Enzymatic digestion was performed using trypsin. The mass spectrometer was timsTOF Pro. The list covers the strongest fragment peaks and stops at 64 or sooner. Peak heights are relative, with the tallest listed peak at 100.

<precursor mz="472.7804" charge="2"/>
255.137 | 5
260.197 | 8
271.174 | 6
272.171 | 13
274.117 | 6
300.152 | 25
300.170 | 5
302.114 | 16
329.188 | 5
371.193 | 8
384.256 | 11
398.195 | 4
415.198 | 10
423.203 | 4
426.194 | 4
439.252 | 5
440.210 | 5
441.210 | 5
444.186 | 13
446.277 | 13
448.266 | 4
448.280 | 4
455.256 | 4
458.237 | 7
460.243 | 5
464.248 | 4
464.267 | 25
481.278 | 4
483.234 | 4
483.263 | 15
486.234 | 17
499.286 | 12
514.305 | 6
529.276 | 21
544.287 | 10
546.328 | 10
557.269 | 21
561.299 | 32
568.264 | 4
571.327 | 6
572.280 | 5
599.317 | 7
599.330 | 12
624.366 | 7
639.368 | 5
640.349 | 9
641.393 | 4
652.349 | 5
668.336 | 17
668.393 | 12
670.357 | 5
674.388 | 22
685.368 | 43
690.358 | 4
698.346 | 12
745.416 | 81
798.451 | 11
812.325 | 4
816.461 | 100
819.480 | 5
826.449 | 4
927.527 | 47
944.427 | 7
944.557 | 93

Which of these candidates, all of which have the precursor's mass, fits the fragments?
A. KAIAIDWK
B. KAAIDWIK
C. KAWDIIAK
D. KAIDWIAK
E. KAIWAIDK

Answer: B, KAAIDWIK. Count of matched b and y ions: 5 for A, 11 for B, 3 for C, 3 for D and 3 for E.

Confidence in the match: 99%
What each peak is: 260.197 -> y2, 446.277 -> y3, 561.299 -> y4, 674.388 -> y5, 745.416 -> y6, 816.461 -> y7, 271.174 -> b3, 384.256 -> b4, 499.286 -> b5, 685.368 -> b6, 798.451 -> b7, 544.287 -> y4-NH3, 329.188 -> y5-NH3 2+, 481.278 -> b5-H2O, 668.336 -> b6-NH3, 464.267 -> precursor-NH3 2+, 944.557 -> precursor, 274.117 -> int. DW-CO, 300.170 -> int. WI, 302.114 -> int. DW, 371.193 -> int. AAID, 415.198 -> int. IDW, 486.234 -> int. AIDW